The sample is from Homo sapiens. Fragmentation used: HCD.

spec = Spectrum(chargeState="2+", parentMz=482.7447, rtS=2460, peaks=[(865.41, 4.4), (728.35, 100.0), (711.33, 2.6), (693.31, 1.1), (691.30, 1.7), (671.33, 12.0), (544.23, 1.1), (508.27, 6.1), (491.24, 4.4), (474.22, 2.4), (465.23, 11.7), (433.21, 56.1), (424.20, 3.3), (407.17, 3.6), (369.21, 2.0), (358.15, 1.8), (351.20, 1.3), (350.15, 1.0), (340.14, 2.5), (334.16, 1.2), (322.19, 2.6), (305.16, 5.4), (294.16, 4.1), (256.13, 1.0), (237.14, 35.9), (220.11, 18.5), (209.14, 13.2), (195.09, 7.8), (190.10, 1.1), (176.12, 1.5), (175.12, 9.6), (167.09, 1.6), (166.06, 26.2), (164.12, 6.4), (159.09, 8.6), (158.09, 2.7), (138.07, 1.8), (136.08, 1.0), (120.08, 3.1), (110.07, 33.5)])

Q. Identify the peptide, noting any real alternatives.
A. VHGYWFR
Conf.: near certain, 99%

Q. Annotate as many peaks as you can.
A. 728.35 y_5; 433.21 y_6++; 237.14 b_2; 110.07 Imm-H; 220.11 b_4-H2O++; 209.14 a_2; 671.33 y_4; 175.12 y_1; 159.09 Imm-W; 195.09 internal-HG; 508.27 y_3; 305.16 y_2-NH3; 491.24 y_3-NH3; 865.41 y_6; 294.16 b_3; 407.17 internal-GYW; 120.08 Imm-F; 158.09 y_1-NH3; 322.19 y_2; 711.33 y_5-NH3; 358.15 internal-HGY; 167.09 internal-HG-CO; 334.16 internal-WF; 544.23 internal-HGYW; 350.15 internal-YW; 136.08 Imm-Y

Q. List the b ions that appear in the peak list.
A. b2 and b3.